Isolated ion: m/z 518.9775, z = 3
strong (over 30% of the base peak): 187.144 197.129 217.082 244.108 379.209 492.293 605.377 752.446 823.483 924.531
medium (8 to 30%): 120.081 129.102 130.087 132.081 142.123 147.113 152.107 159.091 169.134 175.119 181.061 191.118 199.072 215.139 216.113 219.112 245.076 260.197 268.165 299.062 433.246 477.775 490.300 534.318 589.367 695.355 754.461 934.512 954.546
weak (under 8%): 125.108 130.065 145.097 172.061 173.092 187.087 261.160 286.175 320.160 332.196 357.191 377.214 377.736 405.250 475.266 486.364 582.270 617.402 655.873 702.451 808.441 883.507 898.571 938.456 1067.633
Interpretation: GTSLQGLPVIVLTTR, probability 90%
Monoisotopic mass: 1553.9141 Da | Mass error: -2.2 ppm | Explained intensity: 5% | Source protein: Nitroreductase (FRAAL1613, Q0RQA8) | Protein positions: 30-44 | Observed mass: 1553.911 Da
Annotation: y1 at 175.12; y5 at 589.37; y4 at 490.30; y6 at 702.45; y3 at 377.21; y8 at 898.57
Probably mixed in: DEGWLAEHMLILK (3+, m/z 518.94): y1 at 147.11; b2 at 245.08; y2 at 260.20; y4 at 486.36; y5 at 617.40; y6 at 754.46; y7 at 883.51; y8 at 954.55; y9 at 1067.63

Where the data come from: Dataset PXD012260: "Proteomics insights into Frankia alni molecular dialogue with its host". Biological source: Frankia alni ACN14a. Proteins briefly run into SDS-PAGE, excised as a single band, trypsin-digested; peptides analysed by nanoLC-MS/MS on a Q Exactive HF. The sample: strain: ACN14a. The sample was digested using trypsin.